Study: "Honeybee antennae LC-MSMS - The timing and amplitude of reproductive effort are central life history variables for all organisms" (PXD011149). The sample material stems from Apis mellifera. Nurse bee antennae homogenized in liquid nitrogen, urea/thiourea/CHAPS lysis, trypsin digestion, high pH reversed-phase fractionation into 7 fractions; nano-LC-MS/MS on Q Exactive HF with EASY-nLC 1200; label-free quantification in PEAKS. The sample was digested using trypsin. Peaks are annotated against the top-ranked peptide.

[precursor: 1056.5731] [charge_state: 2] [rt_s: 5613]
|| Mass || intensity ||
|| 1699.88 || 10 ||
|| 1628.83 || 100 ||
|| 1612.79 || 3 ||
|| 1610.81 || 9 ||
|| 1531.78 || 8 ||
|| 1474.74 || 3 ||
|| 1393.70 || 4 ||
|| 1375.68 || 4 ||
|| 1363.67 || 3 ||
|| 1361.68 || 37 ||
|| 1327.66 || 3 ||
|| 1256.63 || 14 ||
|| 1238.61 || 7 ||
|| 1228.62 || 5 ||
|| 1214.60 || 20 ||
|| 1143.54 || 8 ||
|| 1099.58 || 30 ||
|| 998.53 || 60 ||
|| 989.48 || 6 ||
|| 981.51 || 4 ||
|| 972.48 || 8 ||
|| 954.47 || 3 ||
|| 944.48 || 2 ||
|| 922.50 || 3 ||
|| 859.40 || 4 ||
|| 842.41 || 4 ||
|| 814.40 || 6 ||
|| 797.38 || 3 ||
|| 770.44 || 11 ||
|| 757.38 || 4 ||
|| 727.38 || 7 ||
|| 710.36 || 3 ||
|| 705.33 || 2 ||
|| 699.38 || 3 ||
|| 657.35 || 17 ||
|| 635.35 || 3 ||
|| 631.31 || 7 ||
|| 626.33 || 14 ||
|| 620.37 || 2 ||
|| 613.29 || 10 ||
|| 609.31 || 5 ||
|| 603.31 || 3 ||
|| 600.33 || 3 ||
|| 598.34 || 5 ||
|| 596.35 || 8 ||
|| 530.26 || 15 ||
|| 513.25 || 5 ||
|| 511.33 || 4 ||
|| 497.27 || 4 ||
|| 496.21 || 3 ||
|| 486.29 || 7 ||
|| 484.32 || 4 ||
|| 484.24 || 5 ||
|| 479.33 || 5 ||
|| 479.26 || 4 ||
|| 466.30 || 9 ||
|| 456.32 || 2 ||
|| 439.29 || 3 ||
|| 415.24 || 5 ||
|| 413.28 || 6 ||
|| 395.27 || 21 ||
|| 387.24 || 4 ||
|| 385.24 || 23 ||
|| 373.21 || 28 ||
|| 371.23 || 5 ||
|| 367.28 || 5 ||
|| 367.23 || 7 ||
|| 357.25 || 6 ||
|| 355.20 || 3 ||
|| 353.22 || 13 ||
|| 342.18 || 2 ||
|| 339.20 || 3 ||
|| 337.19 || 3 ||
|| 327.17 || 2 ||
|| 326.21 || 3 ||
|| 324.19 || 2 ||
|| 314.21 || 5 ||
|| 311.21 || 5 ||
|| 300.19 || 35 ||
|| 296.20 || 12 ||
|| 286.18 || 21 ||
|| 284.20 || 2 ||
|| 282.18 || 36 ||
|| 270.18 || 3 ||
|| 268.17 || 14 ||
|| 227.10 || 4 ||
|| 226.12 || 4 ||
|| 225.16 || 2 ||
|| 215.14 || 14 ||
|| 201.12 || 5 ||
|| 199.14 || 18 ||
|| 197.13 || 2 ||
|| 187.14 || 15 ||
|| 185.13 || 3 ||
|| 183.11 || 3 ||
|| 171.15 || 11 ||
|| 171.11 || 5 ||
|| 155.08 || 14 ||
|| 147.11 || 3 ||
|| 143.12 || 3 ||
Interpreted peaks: 147.11 y1; 373.21 y3; 486.29 y4; 600.33 y5; 657.35 y6; 770.44 y7; 998.53 y9; 1099.58 y10; 1214.60 y11; 1361.68 y12; 1531.78 y14; 1628.83 y15; 1699.88 y16; 199.14 b2; 300.19 b3; 413.28 b4; 355.20 y3-H2O; 981.51 y9-NH3; 757.38 y14-H2O²⁺; 1610.81 y15-H2O; 282.18 b3-H2O; 395.27 b4-H2O; 466.30 b5-H2O; 620.37 b7-H2O; 171.15 a2; 143.12 int GI-CO; 155.08 int PG; 171.11 int GI; 183.11 int VT-H2O; 185.13 int IA; 187.14 int TI-CO; 197.13 int TI-H2O; 201.12 int VT; 215.14 int TI; 226.12 int APG; 227.10 int PE; 268.17 int PGI; 286.18 int TIA; 296.20 int VTI-H2O; 314.21 int VTI; 339.20 int IAPG; 342.18 int PML; 415.24 int PGIF; 513.25 int PMLGN; 530.26 int PGIFD; 626.33 int PMLGNL; 631.31 int PGIFDT
Match: VVTIAPGIFDTPMLGNLPEK (0.99)
Mods: none; Explained intensity: 72%; Backbone bonds with an ion: 15 of 19; Protein: 3-hydroxyacyl-CoA dehydrogenase type-2 (725274, A0A7M7G1R7); Position in protein: 186-205; Species: Apis mellifera; Measured neutral mass: 2111.132 Da; Order taken from the database: G7-I8, P12-M13, P18-E19